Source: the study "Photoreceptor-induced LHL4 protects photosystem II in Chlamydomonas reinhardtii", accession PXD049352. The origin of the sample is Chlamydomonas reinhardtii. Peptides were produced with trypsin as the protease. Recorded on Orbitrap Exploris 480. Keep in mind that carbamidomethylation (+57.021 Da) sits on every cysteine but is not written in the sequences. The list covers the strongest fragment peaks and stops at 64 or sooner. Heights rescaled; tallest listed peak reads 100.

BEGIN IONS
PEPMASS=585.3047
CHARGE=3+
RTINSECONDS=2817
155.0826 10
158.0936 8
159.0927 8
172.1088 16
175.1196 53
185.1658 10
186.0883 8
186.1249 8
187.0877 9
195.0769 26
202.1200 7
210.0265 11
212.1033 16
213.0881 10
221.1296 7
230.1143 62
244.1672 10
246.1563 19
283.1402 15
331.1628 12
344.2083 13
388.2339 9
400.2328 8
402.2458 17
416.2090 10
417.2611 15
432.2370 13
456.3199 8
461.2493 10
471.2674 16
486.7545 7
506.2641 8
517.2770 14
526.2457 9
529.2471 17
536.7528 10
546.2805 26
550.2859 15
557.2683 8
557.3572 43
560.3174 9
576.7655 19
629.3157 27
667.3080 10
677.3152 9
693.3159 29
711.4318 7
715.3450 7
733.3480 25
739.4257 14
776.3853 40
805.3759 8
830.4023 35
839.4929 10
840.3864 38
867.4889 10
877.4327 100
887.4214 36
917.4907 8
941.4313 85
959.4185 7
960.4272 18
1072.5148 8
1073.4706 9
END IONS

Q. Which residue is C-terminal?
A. Arginine, written R.

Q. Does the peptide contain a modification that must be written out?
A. No modifications to list.

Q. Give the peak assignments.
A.
158.0936 → y1-NH3
175.1196 → y1
283.1402 → internal-PGQ
400.2328 → b3-NH3
402.2458 → y3
417.2611 → b3
517.2770 → y4
536.7528 → y10(2+)
546.2805 → b11-NH3(2+)
576.7655 → y11-NH3(2+)
711.4318 → a7
715.3450 → y6-H2O
733.3480 → y6
739.4257 → b7
830.4023 → y7
839.4929 → a8
867.4889 → b8
887.4214 → y8

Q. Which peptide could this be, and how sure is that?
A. RFLPAPGQGPSEDVQR
Confidence: 99%
Lower-ranked matches: none
Probable second peptide in the scan: TQTFM(ox)NWAR (2+, m/z 585.77): b2 230.1143, y2 246.1563, b3 331.1628, y3 432.2370, y5 693.3159, y6 840.3864, y7 941.4313